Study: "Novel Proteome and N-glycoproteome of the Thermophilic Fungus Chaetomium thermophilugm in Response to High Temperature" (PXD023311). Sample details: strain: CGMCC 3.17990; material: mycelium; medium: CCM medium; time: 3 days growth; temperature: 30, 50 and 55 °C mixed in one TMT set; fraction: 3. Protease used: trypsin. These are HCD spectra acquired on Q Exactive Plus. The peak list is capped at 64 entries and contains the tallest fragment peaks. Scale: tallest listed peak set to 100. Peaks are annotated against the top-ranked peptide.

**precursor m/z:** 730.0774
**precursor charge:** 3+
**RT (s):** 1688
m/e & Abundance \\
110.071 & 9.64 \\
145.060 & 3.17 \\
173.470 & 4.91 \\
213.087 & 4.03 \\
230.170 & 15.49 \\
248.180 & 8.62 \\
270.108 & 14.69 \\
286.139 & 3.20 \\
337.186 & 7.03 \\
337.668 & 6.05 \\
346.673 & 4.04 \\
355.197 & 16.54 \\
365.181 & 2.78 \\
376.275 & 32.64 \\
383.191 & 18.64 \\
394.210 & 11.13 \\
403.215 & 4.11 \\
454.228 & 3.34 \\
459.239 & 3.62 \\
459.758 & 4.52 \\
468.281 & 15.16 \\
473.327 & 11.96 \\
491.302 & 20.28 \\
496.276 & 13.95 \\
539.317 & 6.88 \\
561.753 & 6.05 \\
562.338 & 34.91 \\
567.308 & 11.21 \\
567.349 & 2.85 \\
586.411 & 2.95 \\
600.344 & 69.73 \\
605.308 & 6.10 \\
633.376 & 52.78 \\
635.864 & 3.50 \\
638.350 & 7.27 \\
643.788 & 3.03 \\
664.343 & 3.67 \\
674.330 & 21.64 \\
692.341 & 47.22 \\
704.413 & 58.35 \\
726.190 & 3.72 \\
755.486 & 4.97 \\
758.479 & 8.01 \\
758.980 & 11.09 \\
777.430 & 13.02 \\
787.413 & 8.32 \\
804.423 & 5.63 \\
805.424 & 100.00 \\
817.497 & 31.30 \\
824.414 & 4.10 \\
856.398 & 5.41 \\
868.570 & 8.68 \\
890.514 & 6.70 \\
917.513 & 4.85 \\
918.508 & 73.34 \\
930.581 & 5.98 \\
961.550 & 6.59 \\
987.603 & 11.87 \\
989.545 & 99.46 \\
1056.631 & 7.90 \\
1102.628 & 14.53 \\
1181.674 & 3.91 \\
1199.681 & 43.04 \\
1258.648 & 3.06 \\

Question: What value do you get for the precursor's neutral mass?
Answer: (m/z − 1.00728) × 3 = 2187.210 Da.

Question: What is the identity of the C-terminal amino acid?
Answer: That is lysine (K).

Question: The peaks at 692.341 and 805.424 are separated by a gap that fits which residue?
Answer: Observed difference: 113.083. Matching residue: leucine or isoleucine (L/I). Residue mass: 113.084.

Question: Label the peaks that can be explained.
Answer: [(376.275, "y1 +K[TMT6plex]"), (491.302, "y2 +D"), (562.338, "y3 +A"), (633.376, "y4 +A"), (704.413, "y5 +A"), (817.497, "y6 +L"), (930.581, "y7 +L"), (987.603, "y8 +G"), (1102.628, "y9 +N[Deamidated]"), (1199.681, "y10 +P"), (600.344, "y10^2"), (635.864, "y11^2 +A"), (605.308, "b5"), (692.341, "b6 +S"), (805.424, "b7 +L"), (918.508, "b8 +L"), (989.545, "b9 +A"), (1258.648, "b12 +PN[Deamidated]G"), (1181.674, "y10-H2O"), (674.330, "b6-H2O"), (787.413, "b7-H2O"), (664.343, "a6"), (777.430, "a7"), (890.514, "a8"), (961.550, "a9"), (145.060, "int SG"), (213.087, "int PN[Deamidated]"), (270.108, "int PN[Deamidated]G"), (286.139, "int N[Deamidated]GL"), (383.191, "int PN[Deamidated]GL"), (496.276, "int PN[Deamidated]GLL"), (230.170, "cleaved tag")]

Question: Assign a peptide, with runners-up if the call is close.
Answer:
  [TMT6plex]-SSGSGSLLAPN[Deamidated]GLLAAADK[TMT6plex]: 99%

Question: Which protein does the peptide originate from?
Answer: glutamine--fructose-6-phosphate transaminase (isomerizing) (CTHT_0003740, G0RZP9, Chaetomium thermophilum), residues 286 to 304.

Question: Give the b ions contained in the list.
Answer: b5, b6, b7, b8, b9 and b12.

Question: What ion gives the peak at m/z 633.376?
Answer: The peak at m/z 633.376 is y4: the last 4 residues (AADK), charge 1+.